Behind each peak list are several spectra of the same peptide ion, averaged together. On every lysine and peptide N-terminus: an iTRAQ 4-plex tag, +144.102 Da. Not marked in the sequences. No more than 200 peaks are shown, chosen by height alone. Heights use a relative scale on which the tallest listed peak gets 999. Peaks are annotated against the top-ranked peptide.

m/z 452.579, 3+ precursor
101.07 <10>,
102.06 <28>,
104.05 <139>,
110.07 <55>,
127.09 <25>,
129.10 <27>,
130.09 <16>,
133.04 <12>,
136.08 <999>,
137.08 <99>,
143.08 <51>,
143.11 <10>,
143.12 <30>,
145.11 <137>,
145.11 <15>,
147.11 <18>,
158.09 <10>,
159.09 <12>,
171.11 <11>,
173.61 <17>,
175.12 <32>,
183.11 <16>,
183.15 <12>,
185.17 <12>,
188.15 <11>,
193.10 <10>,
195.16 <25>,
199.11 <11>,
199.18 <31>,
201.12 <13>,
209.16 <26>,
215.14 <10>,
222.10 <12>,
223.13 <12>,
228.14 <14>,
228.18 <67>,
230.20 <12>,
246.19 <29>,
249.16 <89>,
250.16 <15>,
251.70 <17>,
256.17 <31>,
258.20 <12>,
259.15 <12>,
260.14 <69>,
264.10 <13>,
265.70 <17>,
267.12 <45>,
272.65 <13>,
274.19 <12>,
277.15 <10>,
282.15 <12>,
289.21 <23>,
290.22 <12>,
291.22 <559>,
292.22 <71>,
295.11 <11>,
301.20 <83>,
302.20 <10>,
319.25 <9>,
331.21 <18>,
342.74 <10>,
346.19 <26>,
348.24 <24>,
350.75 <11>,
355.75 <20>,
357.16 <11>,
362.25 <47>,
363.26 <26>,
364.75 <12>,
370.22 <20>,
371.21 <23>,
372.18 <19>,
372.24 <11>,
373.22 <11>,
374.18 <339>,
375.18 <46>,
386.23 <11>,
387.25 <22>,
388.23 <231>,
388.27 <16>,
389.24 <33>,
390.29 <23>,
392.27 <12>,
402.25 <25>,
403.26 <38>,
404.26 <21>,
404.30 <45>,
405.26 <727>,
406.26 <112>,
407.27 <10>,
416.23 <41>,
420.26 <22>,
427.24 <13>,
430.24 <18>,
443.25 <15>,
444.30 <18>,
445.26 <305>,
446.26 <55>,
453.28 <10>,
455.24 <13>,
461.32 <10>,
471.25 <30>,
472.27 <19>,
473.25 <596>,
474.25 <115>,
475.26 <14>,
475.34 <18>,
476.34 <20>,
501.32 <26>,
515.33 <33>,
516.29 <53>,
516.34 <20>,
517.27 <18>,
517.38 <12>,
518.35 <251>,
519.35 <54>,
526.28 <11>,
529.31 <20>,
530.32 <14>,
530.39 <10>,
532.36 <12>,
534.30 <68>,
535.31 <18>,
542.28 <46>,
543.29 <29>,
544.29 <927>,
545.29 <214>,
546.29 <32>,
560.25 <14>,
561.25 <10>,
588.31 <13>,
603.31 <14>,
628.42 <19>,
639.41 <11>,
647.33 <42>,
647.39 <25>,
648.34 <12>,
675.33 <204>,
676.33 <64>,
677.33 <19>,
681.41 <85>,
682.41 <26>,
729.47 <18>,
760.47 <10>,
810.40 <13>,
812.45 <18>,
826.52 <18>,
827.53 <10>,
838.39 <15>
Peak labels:
mz,ion
291.22,y(1)
405.26,y(2)
518.35,y(3)
681.41,y(4)
812.45,y(5)
260.14,b(1)
374.18,b(2)
473.25,b(3)
544.29,b(4)
675.33,b(5)
838.39,b(6)
274.19,y(1)-NH3
387.25,y(2)-H2O
388.23,y(2)-NH3
501.32,y(3)-NH3
357.16,b(2)-NH3
455.24,b(3)-H2O
526.28,b(4)-H2O
346.19,a(2)
445.26,a(3)
516.29,a(4)
647.33,a(5)
810.40,a(6)
143.12,internal-VA-CO
171.11,internal-VA
228.14,internal-IN
249.16,internal-YI-CO
267.12,internal-MY-CO
277.15,internal-YI
295.11,internal-MY
104.05,Imm-M
136.08,Imm-Y
145.11,cleaved tag
137.08,Imm-Y isotope
250.16,internal-YI-CO isotope
292.22,y(1) isotope
375.18,b(2) isotope
389.24,y(2)-NH3 isotope
406.26,y(2) isotope
407.27,y(2) 2nd isotope
446.26,a(3) isotope
474.25,b(3) isotope
475.26,b(3) 2nd isotope
519.35,y(3) isotope
545.29,b(4) isotope
546.29,b(4) 2nd isotope
648.34,a(5) isotope
676.33,b(5) isotope
677.33,b(5) 2nd isotope
682.41,y(4) isotope
Best match: DNVAMYINK
Assignment confidence: 99%
PTMs: only the fixed ones
Molecular formula: C54[13C]6H98N14[15N]2O17S
Backbone bonds with an ion: 8 of 8

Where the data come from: The material is from Plasmodium falciparum. Which fragmentation method? HCD.